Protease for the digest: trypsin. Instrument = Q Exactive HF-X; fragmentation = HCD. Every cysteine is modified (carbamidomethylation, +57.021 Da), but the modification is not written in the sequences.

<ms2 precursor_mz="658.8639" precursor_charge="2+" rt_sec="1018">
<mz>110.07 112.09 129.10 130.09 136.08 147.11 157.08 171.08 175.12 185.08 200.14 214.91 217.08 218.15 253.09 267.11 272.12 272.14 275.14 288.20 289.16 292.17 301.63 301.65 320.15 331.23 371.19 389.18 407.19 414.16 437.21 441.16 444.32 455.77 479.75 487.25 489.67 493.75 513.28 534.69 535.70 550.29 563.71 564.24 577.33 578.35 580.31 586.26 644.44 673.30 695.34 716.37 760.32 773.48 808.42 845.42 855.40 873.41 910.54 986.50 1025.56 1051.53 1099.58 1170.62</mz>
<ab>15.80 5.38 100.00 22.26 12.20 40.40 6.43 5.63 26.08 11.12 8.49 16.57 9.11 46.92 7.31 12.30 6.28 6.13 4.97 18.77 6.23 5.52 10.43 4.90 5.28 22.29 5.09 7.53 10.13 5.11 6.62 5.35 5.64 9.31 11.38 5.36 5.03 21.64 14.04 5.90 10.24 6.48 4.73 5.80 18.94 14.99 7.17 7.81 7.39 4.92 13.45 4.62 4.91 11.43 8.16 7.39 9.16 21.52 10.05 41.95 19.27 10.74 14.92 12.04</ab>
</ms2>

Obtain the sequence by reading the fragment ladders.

The precursor at m/z 658.8639, charge 2+, has a neutral mass of 1315.713 Da.

y series, C-terminal end first, starting from the mass of water plus a proton (19.018):
y1 147.11: +128.09 = K
y2 218.15: +71.04 = A
y3 331.23: +113.08 = L/I
y4 444.32: +113.09 = L/I
y6 644.44: +200.12 = a mass that would fit L/I + S, or T + V
y7 773.48: +129.04 = E
y8 910.54: +137.06 = H
y9 1025.56: +115.02 = D
What remains between the final y ion and the whole peptide (MH+)? 291.16 = a mass that would fit K + Y

The b series is read from the N-terminus and starts from a proton (1.007):
b2 292.17: +291.16 = a mass that would fit K + Y
b3 407.19: +115.02 = D
b5 673.30: +266.11 = a mass that would fit E + H
b6 760.32: +87.02 = S
b7 873.41: +113.09 = L/I
b8 986.50: +113.09 = L/I
b9 1099.58: +113.08 = L/I
b10 1170.62: +71.04 = A
Remainder from the last b ion to MH+ minus water: 128.09 = K

Result: (291.16 Da)DHESLLLAK, incomplete where a mass is shown. I and L are not distinguished.

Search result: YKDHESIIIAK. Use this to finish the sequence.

- YK: calculated 291.158, observed 291.16
Calculated mass 1315.714 Da; observed 1315.713 Da.

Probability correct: 99%
Matched peaks: [(129.10, "y1-18"), (218.15, "y2"), (986.50, "b8"), (147.11, "y1"), (331.23, "y3"), (130.09, "y1-17"), (493.75, "b8^2+"), (873.41, "b7"), (1025.56, "y9"), (577.33, "y10^2+"), (110.07, "imm(H)"), (1099.58, "b9"), (513.28, "y9^2+"), (267.11, "int. HE"), (136.08, "imm(Y)"), (1170.62, "b10"), (773.48, "y7"), (407.19, "b3"), (910.54, "y8"), (455.77, "y8^2+"), (855.40, "b7-18"), (217.08, "int. ES"), (200.14, "y2-18"), (389.18, "b3-18"), (644.44, "y6"), (845.42, "a7"), (253.09, "int. DH"), (437.21, "b7^2+"), (550.29, "b9^2+"), (444.32, "y4"), (292.17, "b2"), (275.14, "b2-17"), (673.30, "b5"), (760.32, "b6")]